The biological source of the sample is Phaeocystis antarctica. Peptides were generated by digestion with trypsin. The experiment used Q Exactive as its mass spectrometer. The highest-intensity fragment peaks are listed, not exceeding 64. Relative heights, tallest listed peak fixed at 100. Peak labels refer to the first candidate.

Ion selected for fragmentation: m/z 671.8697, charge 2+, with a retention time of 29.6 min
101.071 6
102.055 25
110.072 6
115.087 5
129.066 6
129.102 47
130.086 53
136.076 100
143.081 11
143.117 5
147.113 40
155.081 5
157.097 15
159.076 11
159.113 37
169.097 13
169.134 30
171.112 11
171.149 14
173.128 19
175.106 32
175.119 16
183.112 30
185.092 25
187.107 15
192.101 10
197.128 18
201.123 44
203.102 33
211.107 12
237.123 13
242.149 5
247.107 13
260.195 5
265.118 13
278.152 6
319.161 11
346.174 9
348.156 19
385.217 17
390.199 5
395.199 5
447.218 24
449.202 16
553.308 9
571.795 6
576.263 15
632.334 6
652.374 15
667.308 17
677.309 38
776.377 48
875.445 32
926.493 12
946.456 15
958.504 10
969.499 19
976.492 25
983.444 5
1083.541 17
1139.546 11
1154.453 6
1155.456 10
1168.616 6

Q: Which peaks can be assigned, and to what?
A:
| m/z | ion |
|---|---|
| 147.113 | y1 |
| 260.195 | y2 |
| 958.504 | y9 |
| 385.217 | b3 |
| 553.308 | b5 |
| 652.374 | b6 |
| 969.499 | b9 |
| 1083.541 | b10 |
| 129.102 | y1-18 |
| 130.086 | y1-17 |

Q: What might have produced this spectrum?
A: LRDPAVTTDNLK
How sure: 0.99

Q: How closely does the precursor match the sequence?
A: From the calculated m/z, 671.8699, an error of -0.3 ppm follows.

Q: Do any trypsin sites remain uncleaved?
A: 1; cleavage was missed after R2.

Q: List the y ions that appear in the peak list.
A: y1, y2 and y9.